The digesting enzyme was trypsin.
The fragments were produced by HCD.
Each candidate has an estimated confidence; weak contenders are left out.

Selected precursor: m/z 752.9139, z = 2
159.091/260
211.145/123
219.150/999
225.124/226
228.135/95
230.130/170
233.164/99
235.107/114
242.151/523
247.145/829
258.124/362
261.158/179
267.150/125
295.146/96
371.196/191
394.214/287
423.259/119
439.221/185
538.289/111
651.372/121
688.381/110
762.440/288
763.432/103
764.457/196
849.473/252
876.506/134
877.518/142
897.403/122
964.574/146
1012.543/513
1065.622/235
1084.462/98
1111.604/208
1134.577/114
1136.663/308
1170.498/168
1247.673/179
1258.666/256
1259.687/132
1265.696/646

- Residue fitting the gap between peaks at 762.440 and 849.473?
  They sit 87.033 apart, and that matches serine (S) (residue mass 87.032).

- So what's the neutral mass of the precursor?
  It comes to 1503.813 Da, via (m/z − 1.00728) × 2.

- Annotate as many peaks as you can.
  219.150	a2
247.145	b2
394.214	b3
439.221	y3
762.440	y6
849.473	y7
1012.543	y8
1111.604	y9
1258.666	y10

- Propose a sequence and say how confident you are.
  VFFVYSPLLYEK, 99%

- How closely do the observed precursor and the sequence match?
  The calculated value is m/z 752.9080, and the resulting error is +7.9 ppm.

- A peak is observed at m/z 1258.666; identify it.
  That's y10 at m/z 1258.666, in other words the last 10 residues (FVYSPLLYEK), charge 1+.

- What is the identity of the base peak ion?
  m/z 219.150 represents a2, namely the first 2 residues (VF), charge 1+, minus CO.